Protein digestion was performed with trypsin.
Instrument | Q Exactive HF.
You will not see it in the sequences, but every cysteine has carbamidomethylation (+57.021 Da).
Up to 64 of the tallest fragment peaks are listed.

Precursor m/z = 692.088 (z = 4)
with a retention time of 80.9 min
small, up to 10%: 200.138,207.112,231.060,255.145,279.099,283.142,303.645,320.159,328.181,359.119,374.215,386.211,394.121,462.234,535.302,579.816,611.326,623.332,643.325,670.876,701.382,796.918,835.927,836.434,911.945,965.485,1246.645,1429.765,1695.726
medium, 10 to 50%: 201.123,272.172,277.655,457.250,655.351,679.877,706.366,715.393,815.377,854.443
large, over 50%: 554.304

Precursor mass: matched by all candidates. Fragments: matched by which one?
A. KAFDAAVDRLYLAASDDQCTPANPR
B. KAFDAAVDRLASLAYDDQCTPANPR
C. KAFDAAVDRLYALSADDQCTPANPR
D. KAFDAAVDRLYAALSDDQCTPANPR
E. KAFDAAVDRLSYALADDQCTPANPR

(B)

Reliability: confident
Fragment assignments: 554.304 y_5, 655.351 y_6, 815.377 y_7, 715.393 b_14++, 272.172 y_2, 277.655 y_5++, 854.443 b_16++, 201.123 int(SL), 679.877 b_13++, 457.250 y_4, 911.945 b_17++, 386.211 y_3, 796.918 b_15++, 279.099 int(YD), 283.142 int(PAN), 462.234 b_4, 1429.765 b_14, 579.816 b_11++, 394.121 int(YDD), 623.332 b_12++, 255.145 y_2-NH3, 535.302 b_10-H2O++, 231.060 int(DD), 670.876 b_13-H2O++, 328.181 y_6++, 359.119 int(DDQ), 200.138 b_2